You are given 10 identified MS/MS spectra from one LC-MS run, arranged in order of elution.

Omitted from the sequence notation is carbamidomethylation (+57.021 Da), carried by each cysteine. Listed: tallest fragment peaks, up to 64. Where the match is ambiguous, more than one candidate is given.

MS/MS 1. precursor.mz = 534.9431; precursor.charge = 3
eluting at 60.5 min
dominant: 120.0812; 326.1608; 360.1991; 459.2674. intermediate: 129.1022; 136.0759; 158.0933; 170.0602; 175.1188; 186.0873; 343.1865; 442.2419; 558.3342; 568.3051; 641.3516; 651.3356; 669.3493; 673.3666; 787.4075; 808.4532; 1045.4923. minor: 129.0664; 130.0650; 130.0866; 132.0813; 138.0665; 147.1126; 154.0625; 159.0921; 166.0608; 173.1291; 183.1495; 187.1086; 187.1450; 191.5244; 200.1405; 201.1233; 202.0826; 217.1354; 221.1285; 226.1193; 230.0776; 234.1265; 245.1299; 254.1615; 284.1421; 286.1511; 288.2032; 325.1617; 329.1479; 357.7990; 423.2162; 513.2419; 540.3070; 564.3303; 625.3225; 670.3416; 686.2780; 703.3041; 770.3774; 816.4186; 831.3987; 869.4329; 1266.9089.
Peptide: WRPQTFNDVVGQR - confident, 99%
Intensity explained: 69%; Bond coverage: 9 of 12; Observed mass: 1601.807 Da
Peak labels: immonium F (120.0812), y1-NH3 (158.0933), immonium W (159.0921), y1 (175.1188), GQ internal (186.0873), ND-CO internal (202.0826), PQ internal (226.1193), ND internal (230.0776), RP internal (254.1615), y2-NH3 (286.1511), b2-NH3 (326.1608), NDV internal (329.1479), b2 (343.1865), y3 (360.1991), b3-NH3 (423.2162), y4-NH3 (442.2419), y4 (459.2674), a4 (540.3070), y5 (558.3342), b4 (568.3051), a5 (641.3516), b5-H2O (651.3356), b5 (669.3493), y6 (673.3666), PQTFND internal (703.3041), y7-NH3 (770.3774), y7 (787.4075), b6 (816.4186), b8 (1045.4923)

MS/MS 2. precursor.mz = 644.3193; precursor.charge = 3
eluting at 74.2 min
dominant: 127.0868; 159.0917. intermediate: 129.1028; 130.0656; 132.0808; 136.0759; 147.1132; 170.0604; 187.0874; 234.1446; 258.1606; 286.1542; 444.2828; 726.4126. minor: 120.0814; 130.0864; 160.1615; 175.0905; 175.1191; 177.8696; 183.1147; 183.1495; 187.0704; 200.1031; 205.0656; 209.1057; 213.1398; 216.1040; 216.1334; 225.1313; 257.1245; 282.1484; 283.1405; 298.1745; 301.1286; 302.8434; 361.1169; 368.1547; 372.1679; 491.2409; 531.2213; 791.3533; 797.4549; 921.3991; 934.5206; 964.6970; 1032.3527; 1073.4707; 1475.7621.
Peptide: VWEGAQYYHAPANPLSK - fairly confident, 90%
Intensity explained: 48%; Bond coverage: 7 of 16; Observed mass: 1929.936 Da
Peak labels: y1-H2O (129.1028), y1-NH3 (130.0864), immonium Y (136.0759), y1 (147.1132), immonium W (159.0917), y2-H2O (216.1334), y2 (234.1446), GAQ internal (257.1245), a2 (258.1606), PAN internal (283.1405), b2 (286.1542), PLS internal (298.1745), YHA internal (372.1679), y4 (444.2828), y7 (726.4126), y8 (797.4549), y9 (934.5206)

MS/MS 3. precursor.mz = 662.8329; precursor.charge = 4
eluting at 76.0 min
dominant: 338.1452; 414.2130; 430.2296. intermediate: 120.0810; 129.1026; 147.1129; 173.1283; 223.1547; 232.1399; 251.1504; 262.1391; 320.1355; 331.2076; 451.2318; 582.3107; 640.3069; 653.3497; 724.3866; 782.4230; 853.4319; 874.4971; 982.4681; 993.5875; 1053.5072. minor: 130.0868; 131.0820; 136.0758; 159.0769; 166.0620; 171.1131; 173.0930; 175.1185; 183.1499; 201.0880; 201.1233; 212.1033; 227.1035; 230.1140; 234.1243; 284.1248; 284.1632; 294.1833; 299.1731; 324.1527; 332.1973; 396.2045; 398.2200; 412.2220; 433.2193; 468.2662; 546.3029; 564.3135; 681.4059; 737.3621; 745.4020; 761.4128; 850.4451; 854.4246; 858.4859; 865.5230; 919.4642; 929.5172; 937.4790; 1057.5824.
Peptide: IYHPEPLSAGTQTSLAEEAANHVGR - fairly confident, 95%
Intensity explained: 44%; Bond coverage: 15 of 24; Observed mass: 2647.302 Da
Peak labels: immonium Y (136.0758), y1 (175.1185), AGT-H2O internal (212.1033), AGT internal (230.1140), y2 (232.1399), PEP internal (324.1527), y3 (331.2076), b3-H2O (396.2045), b3 (414.2130), QTSL internal (430.2296), y4 (468.2662), y5 (582.3107), b5 (640.3069), y6 (653.3497), y7 (724.3866), b6 (737.3621), b7 (850.4451), y8 (853.4319), b8-H2O (919.4642), b8 (937.4790), y9 (982.4681), y10 (1053.5072)

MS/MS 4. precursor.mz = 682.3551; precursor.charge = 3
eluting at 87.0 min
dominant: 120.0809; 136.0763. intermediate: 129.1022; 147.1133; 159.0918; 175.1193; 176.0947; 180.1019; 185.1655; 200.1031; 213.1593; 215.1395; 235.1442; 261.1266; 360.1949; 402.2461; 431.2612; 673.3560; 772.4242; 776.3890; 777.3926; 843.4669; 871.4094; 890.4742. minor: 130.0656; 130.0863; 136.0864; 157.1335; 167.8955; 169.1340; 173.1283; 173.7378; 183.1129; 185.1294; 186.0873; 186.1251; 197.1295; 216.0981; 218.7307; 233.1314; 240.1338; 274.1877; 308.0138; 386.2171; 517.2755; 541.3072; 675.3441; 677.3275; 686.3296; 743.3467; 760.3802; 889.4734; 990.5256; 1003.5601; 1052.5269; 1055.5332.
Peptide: FGSHSGIGQLAFAVNQGQVK - fairly confident, 90%
Intensity explained: 29%; Bond coverage: 9 of 19; Observed mass: 2044.043 Da
Peak labels: immonium F (120.0809), y1-H2O (129.1022), y1-NH3 (130.0863), y1 (147.1133), y4 (431.2612), y6 (673.3560), b7 (686.3296), b8 (743.3467), y7 (772.4242), y8 (843.4669), b9 (871.4094), y9 (990.5256), b11 (1055.5332)
Apparently also in the isolation window: LVM(ox)LLTGTDNIR, 2+, precursor 681.38. Ions: y1 (175.1193), b2 (213.1593), b3 (360.1949), y3 (402.2461), y4 (517.2755), y6 (675.3441), y7 (776.3890), y8 (889.4734)

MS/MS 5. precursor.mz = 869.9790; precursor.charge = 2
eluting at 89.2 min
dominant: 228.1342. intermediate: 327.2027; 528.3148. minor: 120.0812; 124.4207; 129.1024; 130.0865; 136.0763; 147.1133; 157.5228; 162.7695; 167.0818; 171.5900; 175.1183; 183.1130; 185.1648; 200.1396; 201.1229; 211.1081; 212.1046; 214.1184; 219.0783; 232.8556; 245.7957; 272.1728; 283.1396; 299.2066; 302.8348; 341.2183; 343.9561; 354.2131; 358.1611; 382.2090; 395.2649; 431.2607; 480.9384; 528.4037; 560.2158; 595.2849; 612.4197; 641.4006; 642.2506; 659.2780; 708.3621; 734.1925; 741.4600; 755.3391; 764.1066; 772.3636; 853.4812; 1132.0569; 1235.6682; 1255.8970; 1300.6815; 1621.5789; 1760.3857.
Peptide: LNVIPNSM(ox)NVIPGQVK - fairly confident, 90%
Intensity explained: 69%; Bond coverage: 6 of 15; Observed mass: 1737.943 Da
Peak labels: y1-H2O (129.1024), y1-NH3 (130.0865), y1 (147.1133), a2 (200.1396), b2-NH3 (211.1081), PN internal (212.1046), NV internal (214.1184), b2 (228.1342), PGQ internal (283.1396), a3 (299.2066), b3 (327.2027), PGQV internal (382.2090), y4 (431.2607), y5 (528.3148), PNSM(ox)N internal (560.2158), y6 (641.4006), PNSM(ox)NV internal (659.2780), y12-CH4SO (1235.6682)

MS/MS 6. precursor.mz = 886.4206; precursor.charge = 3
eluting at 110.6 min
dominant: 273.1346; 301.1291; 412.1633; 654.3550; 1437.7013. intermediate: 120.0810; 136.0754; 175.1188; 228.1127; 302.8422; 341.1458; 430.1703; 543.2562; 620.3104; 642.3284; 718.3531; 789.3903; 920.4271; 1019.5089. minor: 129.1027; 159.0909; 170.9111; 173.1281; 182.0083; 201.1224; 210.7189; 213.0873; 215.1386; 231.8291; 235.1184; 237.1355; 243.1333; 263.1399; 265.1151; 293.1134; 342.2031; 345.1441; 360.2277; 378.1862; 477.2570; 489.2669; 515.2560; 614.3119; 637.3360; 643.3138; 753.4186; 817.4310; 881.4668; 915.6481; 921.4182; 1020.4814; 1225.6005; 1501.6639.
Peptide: HYEIVFMVHPDQSEQVPGM(ox)IER - fairly confident, 90%
Intensity explained: 74%; Bond coverage: 10 of 21; Observed mass: 2656.240 Da
Peak labels: immonium F (120.0810), immonium Y (136.0754), y1 (175.1188), PD internal (213.0873), EI-CO internal (215.1386), HP internal (235.1184), VH internal (237.1355), EI internal (243.1333), a2 (273.1346), YE internal (293.1134), b2 (301.1291), PDQ internal (341.1458), EIV internal (342.2031), IVF internal (360.2277), VFM internal (378.1862), b3-H2O (412.1633), b3 (430.1703), EIVF internal (489.2669), b4 (543.2562), b5 (642.3284), y6-CH4SO (654.3550), y6 (718.3531), b6 (789.3903), y7 (817.4310), b7 (920.4271), b8 (1019.5089), y13-CH4SO (1437.7013)

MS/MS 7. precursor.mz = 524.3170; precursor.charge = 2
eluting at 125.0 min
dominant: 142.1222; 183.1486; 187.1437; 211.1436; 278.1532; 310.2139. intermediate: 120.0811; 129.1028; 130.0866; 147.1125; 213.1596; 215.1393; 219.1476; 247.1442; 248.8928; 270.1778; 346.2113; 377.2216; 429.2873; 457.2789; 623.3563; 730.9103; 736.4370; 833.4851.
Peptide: ITPLVFVMK - confident, 99%
Intensity explained: 56%; Bond coverage: 6 of 8; Observed mass: 1046.619 Da
Peak labels: immonium F (120.0811), y1-H2O (129.1028), y1-NH3 (130.0866), y1 (147.1125), a2 (187.1437), b2 (215.1393), y2 (278.1532), PLV internal (310.2139), VFV internal (346.2113), y3 (377.2216), PLVF internal (457.2789), y5 (623.3563), y6 (736.4370), y7 (833.4851)

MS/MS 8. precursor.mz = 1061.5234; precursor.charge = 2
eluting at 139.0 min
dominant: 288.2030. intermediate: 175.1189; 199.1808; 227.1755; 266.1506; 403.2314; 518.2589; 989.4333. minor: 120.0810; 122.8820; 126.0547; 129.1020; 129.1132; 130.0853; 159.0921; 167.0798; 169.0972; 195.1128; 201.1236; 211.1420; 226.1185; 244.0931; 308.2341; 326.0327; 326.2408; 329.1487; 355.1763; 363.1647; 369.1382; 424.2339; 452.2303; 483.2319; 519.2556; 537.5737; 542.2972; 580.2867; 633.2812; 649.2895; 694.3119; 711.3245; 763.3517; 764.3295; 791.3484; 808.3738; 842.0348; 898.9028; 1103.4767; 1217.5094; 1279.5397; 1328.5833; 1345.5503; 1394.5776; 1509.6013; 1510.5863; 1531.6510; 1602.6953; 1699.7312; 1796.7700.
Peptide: LLVPPAWQNNPQMDDDLR - confident, 99%
Intensity explained: 77%; Bond coverage: 14 of 17; Observed mass: 2121.032 Da
Peak labels: immonium R (129.1132), immonium W (159.0921), PA internal (169.0972), y1 (175.1189), PP internal (195.1128), a2 (199.1808), PQ internal (226.1185), b2 (227.1755), PPA internal (266.1506), y2 (288.2030), b3-H2O (308.2341), b3 (326.2408), PAW internal (355.1763), y3 (403.2314), PPAW internal (452.2303), PAWQ internal (483.2319), y4 (518.2589), PPAWQ internal (580.2867), y5 (633.2812), PAWQNN internal (711.3245), y6 (764.3295), y15²⁺ (898.9028), y8 (989.4333), y9 (1103.4767), y10 (1217.5094), y12 (1531.6510), y13 (1602.6953), y14 (1699.7312), y15 (1796.7700)

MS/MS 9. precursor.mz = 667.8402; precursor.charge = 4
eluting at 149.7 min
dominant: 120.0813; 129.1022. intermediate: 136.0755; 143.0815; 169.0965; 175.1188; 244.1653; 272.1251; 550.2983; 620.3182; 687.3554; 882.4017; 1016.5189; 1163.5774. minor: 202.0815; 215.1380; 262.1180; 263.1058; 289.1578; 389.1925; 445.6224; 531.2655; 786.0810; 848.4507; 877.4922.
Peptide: AAELGYKPETINFAFSEIHFIDR - fairly confident, 90%
Intensity explained: 58%; Bond coverage: 7 of 22; Observed mass: 2667.332 Da
Peak labels: immonium F (120.0813), immonium Y (136.0755), b2 (143.0815), y1 (175.1188), TI internal (215.1380), NF internal (262.1180), b3 (272.1251), y4 (550.2983), y5 (687.3554), y8 (1016.5189), y9 (1163.5774)

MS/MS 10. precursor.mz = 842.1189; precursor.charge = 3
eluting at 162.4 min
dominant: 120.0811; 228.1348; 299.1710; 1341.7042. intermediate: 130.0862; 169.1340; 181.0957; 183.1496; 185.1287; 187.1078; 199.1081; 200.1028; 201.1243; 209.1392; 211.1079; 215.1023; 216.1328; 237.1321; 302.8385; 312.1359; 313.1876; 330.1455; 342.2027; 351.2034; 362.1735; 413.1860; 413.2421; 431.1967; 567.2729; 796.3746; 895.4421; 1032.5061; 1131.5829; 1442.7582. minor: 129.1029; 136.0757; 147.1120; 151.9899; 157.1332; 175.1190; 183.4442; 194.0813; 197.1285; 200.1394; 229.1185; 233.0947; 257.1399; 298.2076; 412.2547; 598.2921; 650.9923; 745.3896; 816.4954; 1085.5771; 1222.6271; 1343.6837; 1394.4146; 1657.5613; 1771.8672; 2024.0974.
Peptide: VQALIDIPTMTPLVHVSGMFGAAR - fairly confident, 90%
Intensity explained: 64%; Bond coverage: 10 of 23; Observed mass: 2523.335 Da
Peak labels: immonium F (120.0811), AL-CO internal (157.1332), y1 (175.1190), PT-H2O internal (181.0957), AL internal (185.1287), VS internal (187.1078), PT internal (199.1081), QA internal (200.1028), a2 (200.1394), ID-CO internal (201.1243), VH-CO internal (209.1392), b2-NH3 (211.1079), b2 (228.1348), ID internal (229.1185), TM internal (233.0947), VH internal (237.1321), b3 (299.1710), PTM-H2O internal (312.1359), QAL internal (313.1876), PTM internal (330.1455), LID internal (342.2027), b4 (412.2547), ALID internal (413.2421), PTMT internal (431.1967), y8 (796.3746), y9 (895.4421), y10 (1032.5061), y11 (1131.5829), y13 (1341.7042), y14 (1442.7582)

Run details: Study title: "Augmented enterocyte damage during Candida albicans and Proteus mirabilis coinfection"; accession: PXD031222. The study covers Candida albicans and Proteus mirabilis HI4320. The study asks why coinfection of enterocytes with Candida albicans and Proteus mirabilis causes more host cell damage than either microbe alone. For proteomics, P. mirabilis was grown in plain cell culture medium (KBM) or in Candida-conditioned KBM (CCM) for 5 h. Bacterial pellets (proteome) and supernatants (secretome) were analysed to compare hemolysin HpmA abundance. Recorded for this sample: strain: HI4320; medium: KBM cell culture medium; treatment: none (unconditioned medium); time: 5 h. Digestion protease: trypsin. These spectra were measured on Q Exactive HF.